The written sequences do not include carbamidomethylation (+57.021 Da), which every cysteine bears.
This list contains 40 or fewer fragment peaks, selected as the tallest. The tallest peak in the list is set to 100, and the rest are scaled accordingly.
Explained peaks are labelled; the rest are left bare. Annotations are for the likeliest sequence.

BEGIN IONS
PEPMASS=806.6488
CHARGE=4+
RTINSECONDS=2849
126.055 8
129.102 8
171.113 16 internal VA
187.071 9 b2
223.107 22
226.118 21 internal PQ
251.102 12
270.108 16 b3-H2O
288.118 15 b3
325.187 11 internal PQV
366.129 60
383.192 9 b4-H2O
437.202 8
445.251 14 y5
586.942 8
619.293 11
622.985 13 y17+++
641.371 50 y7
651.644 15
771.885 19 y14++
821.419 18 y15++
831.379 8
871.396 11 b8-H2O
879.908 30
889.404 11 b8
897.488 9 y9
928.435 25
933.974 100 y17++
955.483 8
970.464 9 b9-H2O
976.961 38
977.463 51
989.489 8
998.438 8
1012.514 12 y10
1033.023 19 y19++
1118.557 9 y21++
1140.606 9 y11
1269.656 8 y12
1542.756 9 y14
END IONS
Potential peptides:
  DATLSCQIVGNPTPQVSWEKDQQPVAAGAR: 90%
Modifications: only the fixed ones
Calculated mass: 3222.5728 Da
Protein's organism: Homo sapiens
Order taken from the database: D1-A2, L4-I8, G10-N11, P12-T13, P14-Q15, S17-W18, P24-V25, A26-R30

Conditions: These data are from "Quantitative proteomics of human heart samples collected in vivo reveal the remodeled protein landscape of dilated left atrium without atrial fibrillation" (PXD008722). The sample material stems from Homo sapiens. The sample: material: right atrium biopsy; clinical group: mitral valve regurgitation; fraction: 3. Peptides were generated by digestion with trypsin. The fragmentation method was HCD, and the measurements were made on Q Exactive.